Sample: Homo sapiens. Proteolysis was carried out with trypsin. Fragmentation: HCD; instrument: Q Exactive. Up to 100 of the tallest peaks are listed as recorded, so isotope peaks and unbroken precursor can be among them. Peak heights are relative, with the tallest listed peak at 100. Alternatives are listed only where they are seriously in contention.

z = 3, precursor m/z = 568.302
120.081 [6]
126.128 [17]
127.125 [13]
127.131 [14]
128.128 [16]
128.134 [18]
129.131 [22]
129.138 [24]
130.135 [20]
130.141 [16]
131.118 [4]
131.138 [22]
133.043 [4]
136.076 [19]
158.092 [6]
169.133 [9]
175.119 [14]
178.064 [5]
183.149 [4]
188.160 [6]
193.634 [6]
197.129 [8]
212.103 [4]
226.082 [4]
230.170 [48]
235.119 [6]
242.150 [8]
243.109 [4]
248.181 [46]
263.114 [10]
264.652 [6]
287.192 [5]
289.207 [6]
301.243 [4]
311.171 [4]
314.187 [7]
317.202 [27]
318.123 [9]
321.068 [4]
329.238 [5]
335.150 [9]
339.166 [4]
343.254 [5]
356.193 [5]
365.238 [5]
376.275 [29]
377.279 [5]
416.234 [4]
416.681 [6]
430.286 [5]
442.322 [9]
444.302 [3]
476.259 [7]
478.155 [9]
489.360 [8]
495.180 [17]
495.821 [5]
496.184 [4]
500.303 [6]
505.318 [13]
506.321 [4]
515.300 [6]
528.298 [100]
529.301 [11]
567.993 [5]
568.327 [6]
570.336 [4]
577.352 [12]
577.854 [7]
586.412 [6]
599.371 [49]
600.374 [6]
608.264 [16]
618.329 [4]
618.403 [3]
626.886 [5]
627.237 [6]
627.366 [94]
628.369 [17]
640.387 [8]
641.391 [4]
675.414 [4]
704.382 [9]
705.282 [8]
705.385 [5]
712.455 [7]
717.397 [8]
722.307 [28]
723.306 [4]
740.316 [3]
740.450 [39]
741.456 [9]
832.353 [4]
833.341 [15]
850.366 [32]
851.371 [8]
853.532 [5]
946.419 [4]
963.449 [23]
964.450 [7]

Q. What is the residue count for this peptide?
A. 12 residues in total.

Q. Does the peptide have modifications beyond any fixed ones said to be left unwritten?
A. Yes, the peptide has a TMT 6/10/11-plex tag on the N-terminus, carbamidomethylation on C10 and carbamidomethylation on C11.

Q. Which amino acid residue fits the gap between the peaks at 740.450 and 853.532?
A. A residue mass of 113.084, that of leucine or isoleucine (L/I), matches the observed gap of 113.082.

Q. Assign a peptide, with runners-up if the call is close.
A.
1) (tmt)-SPNVLLQNLC(cam)C(cam)R: near certain, 99%

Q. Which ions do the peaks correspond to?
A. b3 (528.298), b4 (627.366), a4 (599.371), intact tag (230.170), b5 (740.450), y6 (850.366), y5 (722.307), b1 (317.202), reporter (129.138), y7 (963.449), reporter (131.138), reporter (129.131), reporter (130.135), reporter (128.134), reporter (126.128), b4 iso1 (628.369), y3 (495.180), reporter (128.128), reporter (130.141), y4 (608.264), y6-NH3 (833.341), reporter (127.131), y1 (175.119), reporter (127.125), b3 iso1 (529.301), y2-NH3 (318.123), y3-NH3 (478.155), b5 iso1 (741.456), y2 (335.150), y6 iso1 (851.371), y5-NH3 (705.282), internal-LQ (242.150), a5 (712.455), y7 iso1 (964.450), a3 (500.303), a1 (289.207), y1-NH3 (158.092), a4 iso1 (600.374), internal-LQN (356.193), b6 (853.532), internal-C(cam)C(cam) (321.068), internal-QN (243.109), y5 iso1 (723.306), imm C(cam) (133.043), internal-PN (212.103), internal-PNV (311.171), y3 iso1 (496.184), y7-NH3 (946.419)

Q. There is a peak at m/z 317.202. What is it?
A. Peak m/z 317.202 -> b1: the first residue (S), charge 1+.

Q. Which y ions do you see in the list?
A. y1, y2, y3, y4, y5, y6 and y7.